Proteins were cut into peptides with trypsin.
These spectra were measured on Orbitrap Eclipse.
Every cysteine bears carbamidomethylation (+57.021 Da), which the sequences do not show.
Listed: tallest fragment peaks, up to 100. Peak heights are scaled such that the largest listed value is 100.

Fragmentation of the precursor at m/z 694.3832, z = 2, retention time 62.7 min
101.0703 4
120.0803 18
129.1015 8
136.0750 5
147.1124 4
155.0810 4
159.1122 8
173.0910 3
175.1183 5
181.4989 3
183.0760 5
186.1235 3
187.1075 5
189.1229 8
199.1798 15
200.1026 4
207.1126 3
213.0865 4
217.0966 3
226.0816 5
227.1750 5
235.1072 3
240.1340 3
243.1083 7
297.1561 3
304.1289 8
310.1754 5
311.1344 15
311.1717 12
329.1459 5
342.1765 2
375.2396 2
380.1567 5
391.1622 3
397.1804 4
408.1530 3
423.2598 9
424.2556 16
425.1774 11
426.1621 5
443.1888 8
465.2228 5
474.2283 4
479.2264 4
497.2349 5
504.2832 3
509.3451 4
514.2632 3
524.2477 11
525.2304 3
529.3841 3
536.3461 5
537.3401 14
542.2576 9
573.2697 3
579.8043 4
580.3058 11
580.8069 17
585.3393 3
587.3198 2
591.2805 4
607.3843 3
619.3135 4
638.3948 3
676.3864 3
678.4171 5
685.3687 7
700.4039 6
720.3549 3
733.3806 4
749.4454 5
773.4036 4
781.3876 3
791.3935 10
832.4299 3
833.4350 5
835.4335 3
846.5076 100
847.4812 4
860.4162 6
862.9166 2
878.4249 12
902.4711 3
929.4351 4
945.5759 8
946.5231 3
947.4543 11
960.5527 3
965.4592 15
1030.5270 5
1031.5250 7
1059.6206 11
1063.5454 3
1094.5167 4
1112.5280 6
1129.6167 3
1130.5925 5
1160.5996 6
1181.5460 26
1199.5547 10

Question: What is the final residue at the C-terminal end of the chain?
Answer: Lysine, written K.

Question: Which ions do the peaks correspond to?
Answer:
147.1124 → y1 +K
310.1754 → y2 +Y
423.2598 → y3 +L
536.3461 → y4 +I
607.3843 → y5 +A
678.4171 → y6 +A
846.5076 → y8 +PA
945.5759 → y9 +V
1059.6206 → y10 +N
329.1459 → b3 +EAQ
443.1888 → b4 +N
542.2576 → b5 +V
781.3876 → b8 +PAA
129.1015 → y1-18
183.0760 → b2-18
311.1344 → b3-18
425.1774 → b4-18
426.1621 → b4-17
524.2477 → b5-18
525.2304 → b5-17
173.0910 → a2
514.2632 → a5
240.1340 → internal-PAA
311.1717 → internal-NVP
342.1765 → internal-QNV
424.2556 → internal-PAAAI
537.3401 → internal-PAAAIL
101.0703 → Q immonium
136.0750 → Y immonium

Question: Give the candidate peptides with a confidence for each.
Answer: EAQNVPAAAILYK
Confidence: near certain, 99%
Other possibilities: none
Further peaks fit a co-eluting peptide: KFVEDTASSFSVA (2+), giving y2 189.1229, b3 375.2396, b4 504.2832, b6 720.3549, b7 791.3935, b8 878.4249, b9 965.4592, b10 1112.5280, b11 1199.5547